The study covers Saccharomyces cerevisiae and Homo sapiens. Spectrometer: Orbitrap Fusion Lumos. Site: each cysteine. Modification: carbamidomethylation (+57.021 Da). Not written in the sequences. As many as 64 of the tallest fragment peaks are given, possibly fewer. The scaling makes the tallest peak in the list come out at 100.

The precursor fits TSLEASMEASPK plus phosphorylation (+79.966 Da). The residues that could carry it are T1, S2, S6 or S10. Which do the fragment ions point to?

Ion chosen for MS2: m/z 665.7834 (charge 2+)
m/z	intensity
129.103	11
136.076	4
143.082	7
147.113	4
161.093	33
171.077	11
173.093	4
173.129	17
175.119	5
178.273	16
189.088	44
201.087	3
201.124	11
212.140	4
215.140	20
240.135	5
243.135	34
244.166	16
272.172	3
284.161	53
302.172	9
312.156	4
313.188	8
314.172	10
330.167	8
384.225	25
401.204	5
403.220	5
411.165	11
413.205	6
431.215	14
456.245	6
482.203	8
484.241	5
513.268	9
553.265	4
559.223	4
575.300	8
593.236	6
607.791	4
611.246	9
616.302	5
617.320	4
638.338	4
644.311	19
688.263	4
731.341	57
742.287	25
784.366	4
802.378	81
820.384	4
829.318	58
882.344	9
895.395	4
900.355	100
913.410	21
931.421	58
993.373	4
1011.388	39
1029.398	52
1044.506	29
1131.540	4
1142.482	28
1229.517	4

With the modification at S10, the peptide reads TSLEASMEAS[Phospho]PK. The ions y3 at 411.165, y5 at 611.246 and y6 at 742.287 fit S10 and not S6. The evidence from y7 at 829.318, y8 at 900.355 and y9 at 1029.398 fits S10 and not S2. Take y7 at 829.318, y8 at 900.355 and y9 at 1029.398: this evidence fits S10 and not T1.

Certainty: 99%
Peak labels: y1 +K (147.113) | y2 +P (244.166) | y3 +S[Phospho] (411.165) | y4 +A (482.203) | y5 +E (611.246) | y6 +M (742.287) | y7 +S (829.318) | y8 +A (900.355) | y9 +E (1029.398) | y10 +L (1142.482) | y11 +S (1229.517) | b2 +TS (189.088) | b3 +L (302.172) | b4 +E (431.215) | y1-18 (129.103) | y3-98 (313.188) | y4-98 (384.225) | y5-98 (513.268) | y5-18 (593.236) | y6-98 (644.311) | y7-98 (731.341) | y8-98 (802.378) | y8-18 (882.344) | y9-98 (931.421) | y9-18 (1011.388) | y10-98 (1044.506) | y11-98 (1131.540) | b2-18 (171.077) | b3-18 (284.161) | b4-18 (413.205) | b5-18 (484.241) | a2 (161.093) | a4 (403.220) | internal-EA-28 (173.093) | internal-SL-28 (173.129) | internal-EA (201.087) | internal-SL (201.124) | internal-LE-28 (215.140) | internal-LE (243.135) | internal-SLE-18 (312.156) | internal-LEA (314.172) | internal-SLE (330.167) | internal-SLEA (401.204)